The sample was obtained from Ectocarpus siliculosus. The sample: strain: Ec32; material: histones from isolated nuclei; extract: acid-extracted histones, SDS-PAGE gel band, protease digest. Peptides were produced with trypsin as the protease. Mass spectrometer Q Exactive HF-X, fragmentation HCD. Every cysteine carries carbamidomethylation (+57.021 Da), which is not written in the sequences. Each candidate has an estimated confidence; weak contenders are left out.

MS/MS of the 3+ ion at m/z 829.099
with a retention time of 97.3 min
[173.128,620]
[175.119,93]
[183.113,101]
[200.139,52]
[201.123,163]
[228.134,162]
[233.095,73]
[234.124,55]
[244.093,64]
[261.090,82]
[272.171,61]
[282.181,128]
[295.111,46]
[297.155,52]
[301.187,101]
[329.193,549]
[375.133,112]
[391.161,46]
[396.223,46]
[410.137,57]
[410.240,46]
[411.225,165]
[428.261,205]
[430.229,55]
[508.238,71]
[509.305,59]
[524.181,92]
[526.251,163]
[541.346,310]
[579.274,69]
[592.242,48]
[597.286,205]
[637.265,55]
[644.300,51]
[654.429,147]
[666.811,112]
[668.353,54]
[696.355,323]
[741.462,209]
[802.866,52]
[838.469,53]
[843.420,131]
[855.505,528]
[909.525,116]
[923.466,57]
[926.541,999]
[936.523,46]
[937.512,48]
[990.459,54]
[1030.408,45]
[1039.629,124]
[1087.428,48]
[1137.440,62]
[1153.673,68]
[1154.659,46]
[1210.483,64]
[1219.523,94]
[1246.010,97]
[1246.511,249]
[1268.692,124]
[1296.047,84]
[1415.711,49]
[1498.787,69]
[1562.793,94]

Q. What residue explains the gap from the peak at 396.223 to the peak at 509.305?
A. The gap amounts to 113.082; the matching residue is leucine or isoleucine (L/I) at residue mass 113.084.

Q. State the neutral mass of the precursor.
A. Evaluating 3 × (m/z − 1.00728) gives 2484.275 Da.

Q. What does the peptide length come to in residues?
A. Number of residues: 24.

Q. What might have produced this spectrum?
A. GAVPAIEDAVFM[Oxidation]DNIANSILVGPR
Confidence in the match: secure

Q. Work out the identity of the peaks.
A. 173.128 [internal SI-CO], 175.119 [y1], 183.113 [internal SI-H2O], 200.139 [a3], 201.123 [internal SI], 228.134 [b3], 272.171 [y2], 282.181 [internal PAI], 295.111 [internal FM[Oxidation]], 329.193 [y3], 396.223 [b5], 410.137 [internal FM[Oxidation]D], 411.225 [internal PAIE], 428.261 [y4], 509.305 [b6], 524.181 [internal FM[Oxidation]DN], 526.251 [internal PAIED], 541.346 [y5], 597.286 [internal PAIEDA], 654.429 [y6], 741.462 [y7], 838.469 [y8-NH3], 855.505 [y8], 926.541 [y9], 1039.629 [y10], 1153.673 [y11], 1268.692 [y12], 1562.793 [y14]